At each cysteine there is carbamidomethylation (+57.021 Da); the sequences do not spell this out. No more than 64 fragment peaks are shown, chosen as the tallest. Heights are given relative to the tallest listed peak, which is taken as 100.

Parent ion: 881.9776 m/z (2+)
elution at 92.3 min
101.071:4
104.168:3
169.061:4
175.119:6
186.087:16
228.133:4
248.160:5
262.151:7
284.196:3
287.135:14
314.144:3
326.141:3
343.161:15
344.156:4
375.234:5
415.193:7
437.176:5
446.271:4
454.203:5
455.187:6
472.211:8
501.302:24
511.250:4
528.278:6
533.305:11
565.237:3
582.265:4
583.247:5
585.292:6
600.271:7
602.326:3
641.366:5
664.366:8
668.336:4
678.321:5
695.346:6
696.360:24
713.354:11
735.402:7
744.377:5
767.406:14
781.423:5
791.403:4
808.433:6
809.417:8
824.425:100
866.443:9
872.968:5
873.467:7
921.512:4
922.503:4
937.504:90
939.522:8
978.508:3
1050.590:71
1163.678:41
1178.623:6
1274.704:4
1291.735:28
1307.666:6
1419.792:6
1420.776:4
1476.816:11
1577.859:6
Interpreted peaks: 175.12 (y1 +R); 262.15 (y2 +S); 375.23 (y3 +L); 446.27 (y4 +A); 533.31 (y5 +S); 696.36 (y6 +Y); 767.41 (y7 +A); 824.43 (y8 +G); 937.50 (y9 +L); 1050.59 (y10 +L); 1163.68 (y11 +L); 1291.74 (y12 +Q); 1419.79 (y13 +Q); 1476.82 (y14 +G); 1577.86 (y15 +T); 186.09 (b2 +GQ); 287.14 (b3 +T); 344.16 (b4 +G); 472.21 (b5 +Q); 600.27 (b6 +Q); 713.35 (b7 +L); 939.52 (b9 +LL); 1274.70 (y12-NH3); 169.06 (b2-NH3); 454.20 (b5-H2O); 455.19 (b5-NH3); 582.27 (b6-H2O); 583.25 (b6-NH3); 695.35 (b7-H2O); 808.43 (b8-H2O); 809.42 (b8-NH3); 921.51 (b9-H2O); 922.50 (b9-NH3); 872.97 (p-H2O++); 873.47 (p-NH3++); 284.20 (internal-LLG); 314.14 (internal-GQQ); 415.19 (internal-QTGQ); 101.07 (imm. Q)
Sequence: GQTGQQLLLGAYSALSR [99%]
Mods: none
Molecular formula: C76H127N23O25
Explained intensity: 79%
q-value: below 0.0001
Observed mass: 1761.941 Da

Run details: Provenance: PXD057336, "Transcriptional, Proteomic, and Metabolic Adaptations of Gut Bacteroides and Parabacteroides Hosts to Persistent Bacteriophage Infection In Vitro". The digestion used trypsin. Tandem mass spectra were obtained on Orbitrap Exploris 480 by means of HCD fragmentation.